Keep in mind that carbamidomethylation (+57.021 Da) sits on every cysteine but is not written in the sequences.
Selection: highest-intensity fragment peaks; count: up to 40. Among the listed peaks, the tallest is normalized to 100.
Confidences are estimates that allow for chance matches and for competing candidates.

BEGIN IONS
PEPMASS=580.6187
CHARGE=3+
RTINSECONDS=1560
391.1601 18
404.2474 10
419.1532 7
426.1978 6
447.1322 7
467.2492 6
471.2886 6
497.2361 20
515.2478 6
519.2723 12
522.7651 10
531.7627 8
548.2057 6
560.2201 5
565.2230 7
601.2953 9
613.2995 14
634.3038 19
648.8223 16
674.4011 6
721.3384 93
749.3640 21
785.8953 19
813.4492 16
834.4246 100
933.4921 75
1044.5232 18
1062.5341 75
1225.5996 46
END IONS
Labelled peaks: 404.2474 = y3 +EKK | 519.2723 = y4 +D | 634.3038 = y5 +D | 721.3384 = y6 +S | 834.4246 = y7 +L | 933.4921 = y8 +V | 467.2492 = y8²⁺ | 1062.5341 = y9 +E | 1225.5996 = y10 +Y | 613.2995 = y10²⁺ | 648.8223 = y11²⁺ +A | 749.3640 = y13²⁺ +SN | 515.2478 = b5 | 1044.5232 = y9-H2O | 522.7651 = y9-H2O²⁺ | 426.1978 = b4-H2O | 497.2361 = b5-H2O
Possible sequences:
- EISNAYEVLSDDEKK, almost certain
Modifications: none; Formula: C74H118N18O30; Theoretical neutral mass: 1738.8261 Da; Mass error: +4.7 ppm; Measured neutral mass: 1738.834 Da; Stretches of unproven order: E1-I2, S3-N4, E13-K15

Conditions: Species of origin: Arabidopsis thaliana. Conditions of this sample: material: rosette leaf, StrepTactin affinity eluate. Proteolysis: trypsin. MS/MS acquired on Q Exactive.